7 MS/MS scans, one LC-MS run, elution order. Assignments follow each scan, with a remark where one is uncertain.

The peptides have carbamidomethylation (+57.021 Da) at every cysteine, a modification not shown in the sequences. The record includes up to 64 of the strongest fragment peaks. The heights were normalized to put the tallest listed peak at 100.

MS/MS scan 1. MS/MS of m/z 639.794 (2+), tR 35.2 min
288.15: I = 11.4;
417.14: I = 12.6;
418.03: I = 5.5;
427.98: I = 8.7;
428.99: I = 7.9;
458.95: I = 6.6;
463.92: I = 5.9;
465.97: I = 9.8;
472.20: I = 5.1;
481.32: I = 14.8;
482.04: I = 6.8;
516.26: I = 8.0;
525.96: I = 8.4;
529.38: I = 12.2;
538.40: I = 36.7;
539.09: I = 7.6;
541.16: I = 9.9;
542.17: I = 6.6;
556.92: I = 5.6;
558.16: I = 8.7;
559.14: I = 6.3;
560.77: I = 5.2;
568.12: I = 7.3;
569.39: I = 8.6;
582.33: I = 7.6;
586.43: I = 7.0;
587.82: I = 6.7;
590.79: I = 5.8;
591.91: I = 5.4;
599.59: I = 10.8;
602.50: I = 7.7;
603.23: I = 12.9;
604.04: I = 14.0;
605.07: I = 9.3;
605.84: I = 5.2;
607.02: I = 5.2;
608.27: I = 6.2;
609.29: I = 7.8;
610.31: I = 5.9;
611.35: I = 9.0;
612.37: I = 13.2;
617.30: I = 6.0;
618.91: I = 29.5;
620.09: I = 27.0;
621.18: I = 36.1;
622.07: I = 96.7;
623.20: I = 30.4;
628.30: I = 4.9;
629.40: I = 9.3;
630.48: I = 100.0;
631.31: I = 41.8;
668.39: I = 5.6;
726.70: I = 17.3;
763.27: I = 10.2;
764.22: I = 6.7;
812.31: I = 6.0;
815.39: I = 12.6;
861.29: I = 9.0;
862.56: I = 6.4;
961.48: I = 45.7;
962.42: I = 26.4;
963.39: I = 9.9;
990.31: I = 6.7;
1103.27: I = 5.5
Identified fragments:
| m/z | ion |
|---|---|
| 288.15 | y(2) +LR |
| 417.14 | y(3) +E |
| 516.26 | y(4) +V |
| 603.23 | y(5) +S |
| 763.27 | y(6) +C |
| 961.48 | y(8) +PT |
| 481.32 | y(8)^2+ |
| 538.40 | y(9)^2+ +N |
| 861.29 | b(8) |
| 990.31 | b(9) +E |
| 1103.27 | b(10) +L |
| 630.48 | precursor-H2O^2+ |
| 962.42 | y(8) 13C |
Top hit: DSNPTCSVELR isolated at M+1 (0.99)
Share of listed intensity explained: 33%
Neutral mass: 1277.573 Da (M+1 peak)

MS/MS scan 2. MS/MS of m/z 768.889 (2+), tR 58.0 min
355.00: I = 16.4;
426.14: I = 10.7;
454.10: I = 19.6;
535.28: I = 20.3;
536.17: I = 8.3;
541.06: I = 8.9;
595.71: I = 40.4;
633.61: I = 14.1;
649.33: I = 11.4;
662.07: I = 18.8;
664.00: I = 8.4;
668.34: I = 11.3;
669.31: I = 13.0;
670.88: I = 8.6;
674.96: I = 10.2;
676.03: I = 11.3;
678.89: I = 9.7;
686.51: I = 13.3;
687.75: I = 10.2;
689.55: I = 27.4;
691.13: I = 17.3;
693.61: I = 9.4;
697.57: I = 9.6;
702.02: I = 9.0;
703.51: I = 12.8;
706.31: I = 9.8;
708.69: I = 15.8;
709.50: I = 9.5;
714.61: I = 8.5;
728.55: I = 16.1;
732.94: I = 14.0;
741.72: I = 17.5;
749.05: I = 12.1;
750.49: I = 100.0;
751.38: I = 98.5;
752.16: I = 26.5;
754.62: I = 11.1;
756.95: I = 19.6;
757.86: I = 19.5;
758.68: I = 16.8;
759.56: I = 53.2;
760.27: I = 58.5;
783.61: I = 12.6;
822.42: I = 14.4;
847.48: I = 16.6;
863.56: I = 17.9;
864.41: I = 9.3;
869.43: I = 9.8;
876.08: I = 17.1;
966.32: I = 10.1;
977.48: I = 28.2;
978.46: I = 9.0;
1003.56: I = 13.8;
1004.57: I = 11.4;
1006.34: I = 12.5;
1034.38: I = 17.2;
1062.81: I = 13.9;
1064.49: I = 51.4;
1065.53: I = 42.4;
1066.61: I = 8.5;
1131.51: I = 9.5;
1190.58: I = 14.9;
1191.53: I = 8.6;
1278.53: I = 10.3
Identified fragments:
| m/z | ion |
|---|---|
| 535.28 | y(4) |
| 649.33 | y(5) +N |
| 750.49 | y(6) +T |
| 863.56 | y(7) +L |
| 977.48 | y(8) +N |
| 1064.49 | y(9) +S |
| 1278.53 | y(11) +DV |
| 355.00 | b(3)-H2O |
| 454.10 | b(4)-H2O |
| 869.43 | b(8)-H2O |
| 1131.51 | b(10)-NH3 |
| 759.56 | precursor-H2O^2+ |
| 760.27 | precursor-NH3^2+ |
| 536.17 | y(4) 13C |
| 864.41 | y(7) 13C |
| 978.46 | y(8) 13C |
| 1065.53 | y(9) 13C |
Top hit: EQDVSNLTNFIQK isolated at M+1 (0.99)
Share of listed intensity explained: 39%
Neutral mass: 1535.763 Da (M+1 peak)

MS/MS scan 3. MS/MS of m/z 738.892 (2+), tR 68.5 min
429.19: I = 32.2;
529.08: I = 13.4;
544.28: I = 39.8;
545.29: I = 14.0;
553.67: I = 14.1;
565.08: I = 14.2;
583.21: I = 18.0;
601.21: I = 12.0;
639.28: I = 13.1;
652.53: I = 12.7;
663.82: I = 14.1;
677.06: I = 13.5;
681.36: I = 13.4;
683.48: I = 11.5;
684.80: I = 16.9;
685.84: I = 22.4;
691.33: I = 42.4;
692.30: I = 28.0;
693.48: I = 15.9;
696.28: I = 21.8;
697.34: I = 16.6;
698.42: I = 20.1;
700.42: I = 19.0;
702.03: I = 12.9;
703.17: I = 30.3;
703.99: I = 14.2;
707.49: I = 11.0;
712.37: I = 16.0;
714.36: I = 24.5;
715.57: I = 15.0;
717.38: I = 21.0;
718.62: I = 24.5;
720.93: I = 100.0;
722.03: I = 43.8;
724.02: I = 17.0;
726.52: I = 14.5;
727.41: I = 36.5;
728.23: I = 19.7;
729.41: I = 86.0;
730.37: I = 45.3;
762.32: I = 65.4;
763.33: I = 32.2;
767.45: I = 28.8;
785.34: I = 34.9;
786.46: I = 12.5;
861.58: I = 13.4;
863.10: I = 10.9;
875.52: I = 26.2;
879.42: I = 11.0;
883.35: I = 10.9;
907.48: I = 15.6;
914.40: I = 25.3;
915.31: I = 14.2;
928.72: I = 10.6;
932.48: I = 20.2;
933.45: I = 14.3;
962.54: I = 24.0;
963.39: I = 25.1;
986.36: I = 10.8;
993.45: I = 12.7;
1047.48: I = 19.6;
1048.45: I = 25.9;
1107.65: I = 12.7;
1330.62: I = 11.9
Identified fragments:
| m/z | ion |
|---|---|
| 429.19 | y(4) |
| 544.28 | y(5) +D |
| 691.33 | y(6) +F |
| 762.32 | y(7) +A |
| 875.52 | y(8) +I |
| 962.54 | y(9) +S |
| 652.53 | y(12)^2+ +LDL |
| 601.21 | b(6) |
| 714.36 | b(7) +I |
| 785.34 | b(8) +A |
| 932.48 | b(9) +F |
| 1047.48 | b(10) +D |
| 583.21 | b(6)-H2O |
| 696.28 | b(7)-H2O |
| 767.45 | b(8)-H2O |
| 914.40 | b(9)-H2O |
| 729.41 | precursor-H2O^2+ |
| 545.29 | y(5) 13C |
| 763.33 | y(7) 13C |
| 786.46 | b(8) 13C |
| 915.31 | b(9)-H2O 13C |
| 933.45 | b(9) 13C |
Top hit: TALDLSIAFDPANK isolated at M+1 (0.99)
Share of listed intensity explained: 43%
Neutral mass: 1475.769 Da (M+1 peak)

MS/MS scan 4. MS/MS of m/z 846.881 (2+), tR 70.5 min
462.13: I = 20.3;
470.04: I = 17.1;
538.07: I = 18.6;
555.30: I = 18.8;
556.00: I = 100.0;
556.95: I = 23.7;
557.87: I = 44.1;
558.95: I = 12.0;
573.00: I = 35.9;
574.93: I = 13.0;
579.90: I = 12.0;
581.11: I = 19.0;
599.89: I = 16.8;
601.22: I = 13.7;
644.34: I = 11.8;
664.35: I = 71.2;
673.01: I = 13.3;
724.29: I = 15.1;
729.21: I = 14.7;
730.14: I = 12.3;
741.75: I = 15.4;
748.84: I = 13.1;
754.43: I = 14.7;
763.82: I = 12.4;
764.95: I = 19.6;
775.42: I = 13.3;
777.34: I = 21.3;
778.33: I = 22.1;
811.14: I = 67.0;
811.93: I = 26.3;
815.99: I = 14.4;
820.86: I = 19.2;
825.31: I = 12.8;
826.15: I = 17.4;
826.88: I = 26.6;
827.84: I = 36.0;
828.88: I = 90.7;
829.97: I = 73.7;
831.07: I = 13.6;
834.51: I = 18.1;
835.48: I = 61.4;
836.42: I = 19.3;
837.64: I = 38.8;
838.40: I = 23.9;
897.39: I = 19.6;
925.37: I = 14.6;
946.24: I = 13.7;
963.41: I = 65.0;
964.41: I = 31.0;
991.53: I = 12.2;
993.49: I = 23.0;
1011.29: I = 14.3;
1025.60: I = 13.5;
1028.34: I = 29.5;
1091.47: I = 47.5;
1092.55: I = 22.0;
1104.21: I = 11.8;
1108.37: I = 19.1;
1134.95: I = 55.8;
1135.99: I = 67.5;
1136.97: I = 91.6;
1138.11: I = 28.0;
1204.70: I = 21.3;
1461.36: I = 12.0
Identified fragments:
| m/z | ion |
|---|---|
| 462.13 | y(4) |
| 664.35 | y(6) +SD |
| 777.34 | y(7) +L |
| 963.41 | y(9) +DA |
| 1091.47 | y(10) +Q |
| 1204.70 | y(11) +I |
| 724.29 | y(14)^2+ +GGE |
| 601.22 | b(6) |
| 729.21 | b(7) +Q |
| 1028.34 | b(10) +DAL |
| 470.04 | b(5)-H2O |
| 826.15 | b(8)-H2O |
| 897.39 | b(9)-H2O |
| 837.64 | precursor-H2O^2+ |
| 964.41 | y(9) 13C |
| 1092.55 | y(10) 13C |
Top hit: EDGGEIQDALSDMVGR isolated at M+1 (0.90)
Share of listed intensity explained: 26%
Neutral mass: 1691.747 Da (M+1 peak)

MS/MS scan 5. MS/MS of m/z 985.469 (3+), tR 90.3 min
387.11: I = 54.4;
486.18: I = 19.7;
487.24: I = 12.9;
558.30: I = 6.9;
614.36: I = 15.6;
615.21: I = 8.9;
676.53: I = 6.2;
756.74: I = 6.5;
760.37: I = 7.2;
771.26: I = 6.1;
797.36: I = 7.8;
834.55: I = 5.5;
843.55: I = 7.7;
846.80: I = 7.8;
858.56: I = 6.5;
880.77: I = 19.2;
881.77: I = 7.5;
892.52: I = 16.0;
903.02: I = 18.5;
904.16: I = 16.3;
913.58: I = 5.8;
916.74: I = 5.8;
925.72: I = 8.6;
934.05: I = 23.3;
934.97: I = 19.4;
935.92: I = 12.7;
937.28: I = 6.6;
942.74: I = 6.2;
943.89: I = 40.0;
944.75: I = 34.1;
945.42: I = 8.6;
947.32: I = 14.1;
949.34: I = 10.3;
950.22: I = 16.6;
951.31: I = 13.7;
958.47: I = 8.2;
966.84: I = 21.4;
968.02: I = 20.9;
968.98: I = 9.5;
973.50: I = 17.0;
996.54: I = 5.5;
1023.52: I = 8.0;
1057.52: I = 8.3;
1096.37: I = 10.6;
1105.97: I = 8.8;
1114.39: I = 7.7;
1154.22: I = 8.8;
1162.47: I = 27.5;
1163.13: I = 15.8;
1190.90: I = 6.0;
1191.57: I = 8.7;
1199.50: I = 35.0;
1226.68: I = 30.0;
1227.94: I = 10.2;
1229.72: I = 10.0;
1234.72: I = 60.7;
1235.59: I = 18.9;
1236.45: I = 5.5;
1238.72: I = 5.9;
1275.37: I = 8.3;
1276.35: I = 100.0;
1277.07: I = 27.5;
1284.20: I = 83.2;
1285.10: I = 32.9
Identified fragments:
| m/z | ion |
|---|---|
| 387.11 | y(3) +PDR |
| 486.18 | y(4) +V |
| 614.36 | y(6) +GA |
| 945.42 | y(9) +AM[+15.9949]L |
| 1199.50 | b(21)^2+ |
| 1234.72 | b(22)^2+ +A |
| 1284.20 | b(23)^2+ +V |
| 558.30 | b(5)-NH3 |
Top hit: YIPSNTFSYYDQVLDTTAM[+15.9949]LGAVPDR isolated at M+1 (0.60); or other (0.40)
Neutral mass: 2953.385 Da (M+1 peak)

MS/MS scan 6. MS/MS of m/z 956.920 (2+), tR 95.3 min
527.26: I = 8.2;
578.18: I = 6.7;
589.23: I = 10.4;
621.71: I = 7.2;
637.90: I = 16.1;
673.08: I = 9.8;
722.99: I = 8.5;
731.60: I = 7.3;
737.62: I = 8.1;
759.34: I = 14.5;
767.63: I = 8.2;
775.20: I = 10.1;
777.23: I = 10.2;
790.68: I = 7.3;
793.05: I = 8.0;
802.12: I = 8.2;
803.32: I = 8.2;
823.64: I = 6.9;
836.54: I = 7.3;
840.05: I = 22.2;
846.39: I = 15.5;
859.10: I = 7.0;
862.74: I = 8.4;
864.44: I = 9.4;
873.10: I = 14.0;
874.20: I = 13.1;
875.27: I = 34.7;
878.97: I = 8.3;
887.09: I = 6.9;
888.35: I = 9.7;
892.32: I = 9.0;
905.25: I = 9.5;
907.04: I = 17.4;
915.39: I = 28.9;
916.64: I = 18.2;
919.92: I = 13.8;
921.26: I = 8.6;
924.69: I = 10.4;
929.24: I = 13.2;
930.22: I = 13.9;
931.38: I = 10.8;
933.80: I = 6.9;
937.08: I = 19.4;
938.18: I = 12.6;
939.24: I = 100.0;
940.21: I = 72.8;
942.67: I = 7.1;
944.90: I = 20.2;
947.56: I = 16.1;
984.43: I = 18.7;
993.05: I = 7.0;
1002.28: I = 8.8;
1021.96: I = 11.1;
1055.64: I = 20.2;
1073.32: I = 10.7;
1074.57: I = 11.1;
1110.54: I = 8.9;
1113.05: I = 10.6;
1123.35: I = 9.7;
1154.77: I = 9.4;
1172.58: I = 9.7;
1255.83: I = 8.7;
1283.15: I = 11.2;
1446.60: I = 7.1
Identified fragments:
| m/z | ion |
|---|---|
| 673.08 | y(5) |
| 802.12 | y(6) +E |
| 1002.28 | y(8) +EA |
| 1073.32 | y(9) +A |
| 1172.58 | y(10) +V |
| 1110.54 | b(10) |
| 527.26 | y(4)-NH3 |
| 984.43 | y(8)-H2O |
| 892.32 | b(8)-H2O |
| 947.56 | precursor-H2O^2+ |
Top hit: SYVDQM[+15.9949]VAEAEEYFSK isolated at M+1 (0.85); or other (0.15)
Share of listed intensity explained: 12%
Neutral mass: 1911.825 Da (M+1 peak)

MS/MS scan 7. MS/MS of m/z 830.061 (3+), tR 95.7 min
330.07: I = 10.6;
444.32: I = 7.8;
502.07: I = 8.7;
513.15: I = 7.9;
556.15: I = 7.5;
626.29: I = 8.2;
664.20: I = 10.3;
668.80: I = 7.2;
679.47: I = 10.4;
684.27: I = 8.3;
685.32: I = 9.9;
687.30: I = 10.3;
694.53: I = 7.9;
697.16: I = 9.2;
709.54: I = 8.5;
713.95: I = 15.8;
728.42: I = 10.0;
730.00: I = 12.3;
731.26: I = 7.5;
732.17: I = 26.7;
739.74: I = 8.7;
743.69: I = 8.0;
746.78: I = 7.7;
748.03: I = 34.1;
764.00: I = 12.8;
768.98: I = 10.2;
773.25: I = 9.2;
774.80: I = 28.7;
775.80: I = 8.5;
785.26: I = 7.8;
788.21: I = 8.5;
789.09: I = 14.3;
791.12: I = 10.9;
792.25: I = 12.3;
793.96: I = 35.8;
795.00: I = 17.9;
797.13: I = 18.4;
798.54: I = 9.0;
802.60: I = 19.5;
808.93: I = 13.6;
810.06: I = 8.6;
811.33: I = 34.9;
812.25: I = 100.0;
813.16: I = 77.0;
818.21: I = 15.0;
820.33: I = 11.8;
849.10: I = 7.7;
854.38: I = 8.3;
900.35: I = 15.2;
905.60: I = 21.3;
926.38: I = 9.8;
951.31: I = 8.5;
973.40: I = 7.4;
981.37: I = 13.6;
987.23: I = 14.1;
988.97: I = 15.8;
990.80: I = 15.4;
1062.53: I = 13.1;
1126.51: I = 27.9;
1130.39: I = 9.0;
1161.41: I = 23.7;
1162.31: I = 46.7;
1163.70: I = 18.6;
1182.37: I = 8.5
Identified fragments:
| m/z | ion |
|---|---|
| 664.20 | b(14)^2+ |
| 713.95 | b(15)^2+ +V |
| 849.10 | b(18)^2+ +AQA |
| 905.60 | b(19)^2+ +I |
| 987.23 | b(20)^2+ +Y |
| 1161.41 | b(23)^2+ +DYA |
| 973.40 | y(8)-NH3 |
| 679.47 | b(8)-NH3 |
Top hit: AVANVIGATNDEDGVAQAIYDYAF isolated at M+1 (0.60); or other (0.40)
Neutral mass: 2487.161 Da (M+1 peak)

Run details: Digest: trypsin. Fragmented by CID. MS2 resolution: low (0.5 m/z tolerance).